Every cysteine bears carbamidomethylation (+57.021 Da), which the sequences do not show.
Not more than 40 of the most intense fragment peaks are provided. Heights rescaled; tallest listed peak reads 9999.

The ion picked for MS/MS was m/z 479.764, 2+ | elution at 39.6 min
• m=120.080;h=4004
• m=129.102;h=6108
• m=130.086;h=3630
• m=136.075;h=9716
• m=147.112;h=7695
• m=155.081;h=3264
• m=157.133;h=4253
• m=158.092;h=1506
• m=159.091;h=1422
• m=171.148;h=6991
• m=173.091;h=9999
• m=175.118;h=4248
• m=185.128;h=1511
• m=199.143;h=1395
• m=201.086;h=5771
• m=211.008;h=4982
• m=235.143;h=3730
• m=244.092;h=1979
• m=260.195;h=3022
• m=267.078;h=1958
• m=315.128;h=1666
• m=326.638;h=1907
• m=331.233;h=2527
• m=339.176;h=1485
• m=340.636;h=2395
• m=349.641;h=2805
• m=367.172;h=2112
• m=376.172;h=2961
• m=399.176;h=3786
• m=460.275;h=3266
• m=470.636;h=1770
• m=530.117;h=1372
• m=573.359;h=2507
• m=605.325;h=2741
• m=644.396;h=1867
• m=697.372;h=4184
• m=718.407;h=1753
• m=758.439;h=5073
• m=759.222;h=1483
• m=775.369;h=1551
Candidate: AENAIEALK
Confidence: 99%
Elemental formula: C41H71N11O15
Calculated monoisotopic mass: 957.5131 Da
Matched intensity: 39%
Backbone bonds with an ion: 7 of 8
Precursor neutral mass: 957.513 Da
Termini: one end was not made by the enzyme
Interpreted peaks:
- 129.102: y1-H2O
- 130.086: y1-NH3
- 147.112: y1
- 173.091: a2
- 201.086: b2
- 260.195: y2
- 315.128: b3
- 331.233: y3
- 460.275: y4
- 573.359: y5
- 644.396: y6
- 758.439: y7

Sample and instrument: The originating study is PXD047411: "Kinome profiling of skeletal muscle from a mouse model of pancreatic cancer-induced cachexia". Organism: Mus musculus. Conditions of this sample: strain: C57BL/6J; material: quadriceps muscle; extract: multiplexed kinase inhibitor bead enrichment. enzyme=trypsin. Fragmentation by HCD; spectra measured on Q Exactive HF.